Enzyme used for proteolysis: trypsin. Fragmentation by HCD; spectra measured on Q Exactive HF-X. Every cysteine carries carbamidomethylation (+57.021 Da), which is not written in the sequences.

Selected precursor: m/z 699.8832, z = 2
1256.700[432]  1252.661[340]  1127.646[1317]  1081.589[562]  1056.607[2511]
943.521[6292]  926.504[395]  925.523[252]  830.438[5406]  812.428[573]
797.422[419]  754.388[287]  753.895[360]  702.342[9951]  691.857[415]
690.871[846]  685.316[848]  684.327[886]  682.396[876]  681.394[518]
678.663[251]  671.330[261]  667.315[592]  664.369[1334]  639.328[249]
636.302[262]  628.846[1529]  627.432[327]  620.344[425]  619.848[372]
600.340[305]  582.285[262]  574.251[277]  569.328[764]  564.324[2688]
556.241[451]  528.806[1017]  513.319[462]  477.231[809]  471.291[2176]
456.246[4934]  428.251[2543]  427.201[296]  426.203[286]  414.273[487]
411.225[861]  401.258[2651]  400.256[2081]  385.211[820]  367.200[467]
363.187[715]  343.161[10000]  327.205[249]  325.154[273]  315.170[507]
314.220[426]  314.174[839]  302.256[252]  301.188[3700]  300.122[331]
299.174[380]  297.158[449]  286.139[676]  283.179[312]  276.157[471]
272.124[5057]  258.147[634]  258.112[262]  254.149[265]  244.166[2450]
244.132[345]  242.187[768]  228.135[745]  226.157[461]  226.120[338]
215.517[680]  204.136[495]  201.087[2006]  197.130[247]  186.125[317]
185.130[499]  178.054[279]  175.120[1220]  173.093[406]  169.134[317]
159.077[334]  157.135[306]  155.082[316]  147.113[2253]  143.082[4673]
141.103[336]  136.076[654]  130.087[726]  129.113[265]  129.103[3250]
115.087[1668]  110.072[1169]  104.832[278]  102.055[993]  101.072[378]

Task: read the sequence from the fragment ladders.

The precursor m/z of 699.8832 at charge 2+ translates to a neutral mass of 1397.752 Da.

y ions read from the C-terminal end; the starting point is water plus a proton (19.018):
y1 147.113: +128.095 = K
y2 276.157: +129.044 = E
y3 363.187: +87.030 = S
y4 477.231: +114.044 = N
y6 702.342: +225.111 = perhaps P + Q (order unknown)
y7 830.438: +128.096 = K
y8 943.521: +113.083 = L/I
y9 1056.607: +113.086 = L/I
y10 1127.646: +71.039 = A
Last y -> MH+ (whole peptide): 271.11 = perhaps D + R (order unknown)

Reading from the N-terminal end, the b series starts at a proton (1.007):
b2 143.082: +142.075 = possibly A + A
b3 272.124: +129.042 = E
b4 343.161: +71.037 = A
b5 456.246: +113.085 = L/I
b6 569.328: +113.082 = L/I
b 1252.661: +683.333 = a stretch that the mass alone does not identify
Mass difference, last b ion to MH+ minus H2O: 128.09 = K

These steps get as far as [gap 142.075]EALLK[gap 225.111]NSEK, leaving the gaps open. Read L as L or I.

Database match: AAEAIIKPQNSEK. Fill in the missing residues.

AA accounts for the 142.075 gap (calc. 142.074).
PQ accounts for the 225.111 gap (calc. 225.111).
Calculated mass 1397.751 Da; observed 1397.752 Da.

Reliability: 0.99
Annotation:
  101.072 immonium Q
  102.055 immonium E
  115.087 a(2)
  129.103 y(1)-H2O
  130.087 y(1)-NH3
  143.082 b(2)
  147.113 y(1)
  157.135 internal AI-CO
  173.093 internal AE-CO
  185.130 internal AI
  201.087 internal AE
  226.120 internal PQ
  226.157 internal KP
  242.187 internal IK
  244.132 a(3)
  258.147 y(2)-H2O
  272.124 b(3)
  276.157 y(2)
  325.154 b(4)-H2O
  343.161 b(4)
  363.187 y(3)
  385.211 internal AEAI
  428.251 a(5)
  456.246 b(5)
  477.231 y(4)
  528.806 y(9)(2+)
  564.324 y(10)(2+)
  569.328 b(6)
  628.846 y(11)(2+)
  664.369 y(12)(2+)
  684.327 y(6)-H2O
  685.316 y(6)-NH3
  702.342 y(6)
  812.428 y(7)-H2O
  830.438 y(7)
  943.521 y(8)
  1056.607 y(9)
  1127.646 y(10)
  1252.661 b(12)